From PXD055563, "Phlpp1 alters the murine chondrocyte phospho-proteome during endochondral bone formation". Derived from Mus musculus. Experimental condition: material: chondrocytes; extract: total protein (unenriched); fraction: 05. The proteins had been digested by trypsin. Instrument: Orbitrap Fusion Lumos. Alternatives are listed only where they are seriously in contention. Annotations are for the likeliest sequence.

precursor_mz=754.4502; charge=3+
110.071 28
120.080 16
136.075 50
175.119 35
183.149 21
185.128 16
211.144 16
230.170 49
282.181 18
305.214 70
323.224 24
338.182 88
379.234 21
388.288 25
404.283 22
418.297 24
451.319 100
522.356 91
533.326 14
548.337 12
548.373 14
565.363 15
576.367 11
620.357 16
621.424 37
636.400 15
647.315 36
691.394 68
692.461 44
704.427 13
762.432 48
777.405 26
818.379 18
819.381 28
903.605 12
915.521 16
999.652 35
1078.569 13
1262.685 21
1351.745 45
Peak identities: 451.319 [y1 +K(tmtpro)], 522.356 [y2 +A], 621.424 [y3 +V], 692.461 [y4 +A], 999.652 [y7 +PPI], 185.128 [b2 +IA], 1262.685 [b9], 282.181 [PIA internal], 379.234 [PPIA internal], 777.405 [K(tmtpro)DND internal], 305.214 [intact tag]
Candidate peptides: {"IASTLK(tmtpro)DNDPPIAVAK(tmtpro)": "90%"}
PTMs: a TMTpro tag on K6 and a TMTpro tag on K16; Mass error: -0.0 ppm; Explained intensity: 38%; Bonds covered: 6 of 15; Source protein: Protein disulfide-isomerase A4 (Pdia4, P08003); Residues: 97-112; Order not shown by the fragments: I1-A2, S3-D9, P10-I12